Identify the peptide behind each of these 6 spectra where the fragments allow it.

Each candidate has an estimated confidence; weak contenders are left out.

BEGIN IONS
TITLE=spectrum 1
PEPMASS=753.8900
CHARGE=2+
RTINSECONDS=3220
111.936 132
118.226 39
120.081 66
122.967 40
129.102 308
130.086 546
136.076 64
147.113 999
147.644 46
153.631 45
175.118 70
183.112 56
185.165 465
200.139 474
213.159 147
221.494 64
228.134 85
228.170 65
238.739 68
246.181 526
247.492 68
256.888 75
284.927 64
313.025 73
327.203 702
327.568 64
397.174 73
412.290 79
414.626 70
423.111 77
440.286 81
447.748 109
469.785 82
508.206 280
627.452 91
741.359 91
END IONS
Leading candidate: FHIRC[+57.0215]RENFVK picked at isotope +1
Chance of being right: 0.60
Close rivals: something else (prob. 0.40)
Labelled peaks: y1 (147.113), y1-NH3 (130.086), y2 (246.181), y1-H2O (129.102), Imm-F (120.081), y2-H2O (228.170)

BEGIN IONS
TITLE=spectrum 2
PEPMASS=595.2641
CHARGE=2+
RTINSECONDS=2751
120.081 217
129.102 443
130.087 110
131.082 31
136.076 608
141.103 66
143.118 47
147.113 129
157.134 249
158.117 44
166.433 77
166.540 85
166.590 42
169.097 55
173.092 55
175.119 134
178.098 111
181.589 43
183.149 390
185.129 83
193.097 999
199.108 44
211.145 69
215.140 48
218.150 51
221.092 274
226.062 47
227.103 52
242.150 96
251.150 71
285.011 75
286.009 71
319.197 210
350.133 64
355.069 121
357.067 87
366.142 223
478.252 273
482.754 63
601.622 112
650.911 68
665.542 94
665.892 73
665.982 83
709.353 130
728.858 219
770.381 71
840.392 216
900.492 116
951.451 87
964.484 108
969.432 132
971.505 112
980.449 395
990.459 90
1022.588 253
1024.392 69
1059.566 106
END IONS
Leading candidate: GYQ[+0.9840]MNFETAK
Chance of being right: 0.99
PTMs: deamidation on Q3
Elemental formula: C52H76N12O18S
Calculated mass: 1188.5121 Da
Explained intensity: 42%
Protein's organism: Homo sapiens
Order not fixed by the main ion series: G1-Y2, N5-E7
Labelled peaks: a2 (193.097), Imm-Y (136.076), y1-H2O (129.102), b2 (221.092), Imm-F (120.081), y7 (840.392), y3 (319.197), y8 (969.432), y6 (709.353), y1 (147.113), y1-NH3 (130.087), b3 (350.133), y2 (218.150)

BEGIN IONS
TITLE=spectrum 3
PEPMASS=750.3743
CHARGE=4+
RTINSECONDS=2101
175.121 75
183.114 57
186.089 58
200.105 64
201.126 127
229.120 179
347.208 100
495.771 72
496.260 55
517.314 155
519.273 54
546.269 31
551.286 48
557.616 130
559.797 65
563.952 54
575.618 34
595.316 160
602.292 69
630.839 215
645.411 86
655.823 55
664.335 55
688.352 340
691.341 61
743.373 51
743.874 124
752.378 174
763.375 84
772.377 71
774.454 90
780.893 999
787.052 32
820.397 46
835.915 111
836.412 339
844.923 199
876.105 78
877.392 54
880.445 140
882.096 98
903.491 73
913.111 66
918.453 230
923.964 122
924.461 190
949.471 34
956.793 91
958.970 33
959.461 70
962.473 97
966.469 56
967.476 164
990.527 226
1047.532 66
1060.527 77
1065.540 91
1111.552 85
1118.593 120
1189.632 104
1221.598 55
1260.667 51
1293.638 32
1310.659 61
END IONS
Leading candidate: LDQGNLHTSVSSAQGQDAAQSEEKRGITA
Chance of being right: 0.99
PTMs: none
Elemental formula: C121H200N40O49
Calculated mass: 2997.4388 Da
Explained intensity: 76%
Protein's organism: Homo sapiens
Order not fixed by the main ion series: Q3-T8, R25-A29
Labelled peaks: y15²⁺ (780.893), y13²⁺ (688.352), y16-NH3²⁺ (836.412), y9 (990.527), y12²⁺ (630.839), y16²⁺ (844.923), y18²⁺ isotope (924.461), b2 (229.120), y14²⁺ (752.378), y19²⁺ (967.476), y11²⁺ (595.316), y5 (517.314), y17²⁺ (880.445), a2 (201.126), y14-NH3²⁺ (743.874), y18²⁺ (923.964), y10 (1118.593), y16-H2O²⁺ (835.915), y11 (1189.632), y28³⁺ (962.473), b10 (1065.540), y7 (774.454), y6 (645.411), y21²⁺ (1060.527), y8 (903.491), y9²⁺ (495.771), y15-NH3²⁺ (772.377), b10-H2O (1047.532), y10²⁺ (559.797), internal-AQ (200.105), b13 (1310.659), internal-QG (186.089), b9 (966.469), b12-H2O (1221.598), b13²⁺ (655.823), y14-H2O²⁺ (743.373), y12 (1260.667), y10-NH3²⁺ (551.286), y19-NH3²⁺ (958.970), b13-NH3 (1293.638)

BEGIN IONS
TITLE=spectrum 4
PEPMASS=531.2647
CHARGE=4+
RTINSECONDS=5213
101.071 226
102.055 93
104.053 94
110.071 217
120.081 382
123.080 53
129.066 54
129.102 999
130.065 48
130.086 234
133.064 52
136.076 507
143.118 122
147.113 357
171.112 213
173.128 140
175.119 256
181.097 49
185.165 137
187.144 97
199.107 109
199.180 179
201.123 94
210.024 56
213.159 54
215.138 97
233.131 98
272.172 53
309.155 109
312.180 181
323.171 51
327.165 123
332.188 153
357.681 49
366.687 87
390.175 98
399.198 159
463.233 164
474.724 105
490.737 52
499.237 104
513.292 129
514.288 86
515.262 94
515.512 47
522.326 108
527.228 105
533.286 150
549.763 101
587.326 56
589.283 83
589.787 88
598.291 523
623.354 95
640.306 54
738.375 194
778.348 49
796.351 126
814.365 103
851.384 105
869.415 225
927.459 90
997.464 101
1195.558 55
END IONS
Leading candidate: M[+15.9949]LEHLSSLPTQMDYKGQK
Chance of being right: 0.99
PTMs: oxidation on M1
Elemental formula: C91H148N24O30S2
Calculated mass: 2121.0235 Da
Explained intensity: 70%
Protein's organism: Homo sapiens
Order not fixed by the main ion series: M1-E3, Y14-K15, G16-Q17
Labelled peaks: y1-H2O (129.102), y10²⁺ (598.291), Imm-Y (136.076), y1 (147.113), y1-NH3 (130.086), Imm-Q (101.071), y7 (869.415), Imm-H (110.071), internal-PT-CO (171.112), y6 (738.375), y5²⁺ (312.180), y10³⁺ (399.198), y3 (332.188), internal-LS-CO (173.128), b7-H2O (796.351), internal-PTQ (327.165), internal-PT (199.107), internal-PTQ-H2O (309.155), b4 (527.228), y8²⁺ (499.237), b7 (814.365), y9²⁺ (549.763), y8 (997.464), a2 (233.131), b3 (390.175), y5 (623.354), Imm-M (104.053), internal-LS (201.123), parent-CH4SO⁴⁺ (515.262), Imm-E (102.055), b8 (927.459), y10-NH3²⁺ (589.787), y10-H2O²⁺ (589.283), y10 (1195.558), b5 (640.306), y8-NH3²⁺ (490.737), internal-PT-H2O (181.097), parent-CH4SO⁴⁺ isotope (515.512)

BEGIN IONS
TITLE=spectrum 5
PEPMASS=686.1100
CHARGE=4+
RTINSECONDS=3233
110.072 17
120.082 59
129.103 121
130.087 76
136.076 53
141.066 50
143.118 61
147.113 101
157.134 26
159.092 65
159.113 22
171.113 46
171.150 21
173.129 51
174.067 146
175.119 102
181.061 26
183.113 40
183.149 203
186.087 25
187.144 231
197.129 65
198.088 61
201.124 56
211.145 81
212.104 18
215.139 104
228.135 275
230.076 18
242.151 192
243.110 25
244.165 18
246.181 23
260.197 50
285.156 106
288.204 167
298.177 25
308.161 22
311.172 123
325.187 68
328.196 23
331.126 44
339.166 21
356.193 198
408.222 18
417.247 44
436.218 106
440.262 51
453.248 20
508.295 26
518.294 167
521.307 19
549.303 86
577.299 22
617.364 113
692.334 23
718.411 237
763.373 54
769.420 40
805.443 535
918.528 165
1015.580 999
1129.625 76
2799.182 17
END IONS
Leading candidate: DAMEVIPSTLAENAGLNPISTVTELR
Chance of being right: 0.90
PTMs: none
Elemental formula: C117H197N31O42S
Calculated mass: 2740.3953 Da
Explained intensity: 73%
Protein's organism: Homo sapiens
Order not fixed by the main ion series: D1-L16
Labelled peaks: y9 (1015.580), y7 (805.443), internal-LN (228.135), y6 (718.411), internal-TL-CO (187.144), internal-IP-CO (183.149), internal-NAGL (356.193), internal-AGL (242.151), y2 (288.204), y4 (518.294), y8 (918.528), y5 (617.364), internal-GLN (285.156), internal-TL (215.139), y1 (175.119), internal-IP (211.145), y10 (1129.625), internal-LNP (325.187), internal-TL-H2O (197.129), internal-GL-CO (143.118), internal-IS (201.124), internal-IS-CO (173.129), internal-GL (171.113), y3 (417.247), internal-IS-H2O (183.113), y9²⁺ (508.295), internal-IPS (298.177), internal-NA (186.087), internal-NAG (243.110), internal-NP (212.104)

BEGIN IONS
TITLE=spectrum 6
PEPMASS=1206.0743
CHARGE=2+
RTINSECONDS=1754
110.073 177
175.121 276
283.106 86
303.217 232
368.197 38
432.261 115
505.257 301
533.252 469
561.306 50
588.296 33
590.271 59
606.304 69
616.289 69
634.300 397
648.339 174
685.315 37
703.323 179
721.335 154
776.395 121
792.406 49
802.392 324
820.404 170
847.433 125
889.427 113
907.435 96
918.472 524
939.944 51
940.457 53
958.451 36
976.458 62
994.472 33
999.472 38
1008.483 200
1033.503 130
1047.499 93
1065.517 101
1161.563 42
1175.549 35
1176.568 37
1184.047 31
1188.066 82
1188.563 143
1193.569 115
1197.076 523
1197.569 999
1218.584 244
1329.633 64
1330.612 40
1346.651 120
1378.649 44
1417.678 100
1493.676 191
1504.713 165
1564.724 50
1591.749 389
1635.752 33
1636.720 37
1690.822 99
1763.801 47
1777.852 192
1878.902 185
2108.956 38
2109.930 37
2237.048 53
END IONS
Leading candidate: [-17.0265]-QGNLHTSVSSAQGQDAAQSEEKR
Chance of being right: 0.99
PTMs: cyclisation to pyroglutamate on the N-terminus
Elemental formula: C96H155N33O40
Calculated mass: 2410.1109 Da
Explained intensity: 91%
Protein's organism: Homo sapiens
Order not fixed by the main ion series: Q1-N3
Labelled peaks: parent-NH3²⁺ (1197.569), y8 (918.472), parent-H2O²⁺ (1197.076), b5 (533.252), b6 (634.300), y15 (1591.749), b8-H2O (802.392), a5 (505.257), y1 (175.121), y11 (1218.584), y2 (303.217), y19²⁺ (1008.483), y17 (1777.852), b15 (1493.676), y18 (1878.902), b7-H2O (703.323), Imm-H (110.073), y5 (648.339), b8 (820.404), y14 (1504.713), b7 (721.335), y9 (1033.503), y7 (847.433), y6 (776.395), y12 (1346.651), b12 (1193.569), y3 (432.261), y17²⁺ (889.427), b11 (1065.517), y13 (1417.678), y16 (1690.822), b9 (907.435), b11-H2O (1047.499), b3 (283.106), b6-H2O (616.289), a6 (606.304), b10-H2O (976.458), b22 (2237.048), b16 (1564.724), y4 (561.306), a8 (792.406), b18 (1763.801), b14 (1378.649), y10 (1161.563), y19-H2O²⁺ (999.472), b12-H2O (1175.549), b10 (994.472), b17 (1635.752)

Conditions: Derived from Homo sapiens. Frag. method: HCD.